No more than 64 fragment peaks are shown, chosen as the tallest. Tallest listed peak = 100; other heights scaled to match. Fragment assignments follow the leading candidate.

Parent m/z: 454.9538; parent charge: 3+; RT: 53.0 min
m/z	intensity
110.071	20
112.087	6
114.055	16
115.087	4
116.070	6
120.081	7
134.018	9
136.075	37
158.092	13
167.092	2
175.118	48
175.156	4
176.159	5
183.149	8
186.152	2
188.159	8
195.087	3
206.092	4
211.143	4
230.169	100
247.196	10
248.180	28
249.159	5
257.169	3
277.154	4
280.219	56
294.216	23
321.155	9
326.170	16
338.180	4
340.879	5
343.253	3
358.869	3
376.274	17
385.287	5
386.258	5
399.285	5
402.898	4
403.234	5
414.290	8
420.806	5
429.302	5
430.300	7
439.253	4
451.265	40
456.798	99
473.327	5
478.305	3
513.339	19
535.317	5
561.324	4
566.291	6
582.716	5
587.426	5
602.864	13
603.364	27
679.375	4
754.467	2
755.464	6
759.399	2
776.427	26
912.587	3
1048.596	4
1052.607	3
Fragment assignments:
112.087,imm(R-NH3)
136.075,imm(Y)
158.092,y1-NH3
175.118,y1
183.149,int(PL-CO)
211.143,int(PL)
230.169,cleaved tag
249.159,int(LY-CO)
277.154,int(LY)
294.216,b1++
321.155,y2-NH3
326.170,int(PLD)
338.180,y2
399.285,b3++
439.253,int(PLDL)
451.265,y3
456.798,b4++
513.339,b5++
566.291,y4
587.426,b1
679.375,y5
759.399,y6-NH3
776.427,y6
912.587,b4
Shortlist: {"[+229.1629]-K[+229.1629]PLDLYR": "very strong, 99%"}
Mods: a TMT 6/10/11-plex tag on the N-terminus and a TMT 6/10/11-plex tag on K1; Elemental formula: C58[13C]8H109N13[15N]2O15; Matched intensity: 59%; Bonds covered: 6 of 6; Protein match: AT-rich interactive domain-containing protein 1A (Arid1a, A2BH40); Organism: Mus musculus; Observed mass: 1361.840 Da; Order taken from the database: none

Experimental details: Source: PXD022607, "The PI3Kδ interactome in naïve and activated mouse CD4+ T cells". The origin of the sample is Mus musculus. The sample: material: CD4+ T cell blasts; extract: streptavidin affinity purification; mixed: p110δ-AviTag vs control pull-down, unstimulated vs TCR-stimulated. Digested with trypsin. Precursors were fragmented using HCD; instrument: Q Exactive Plus.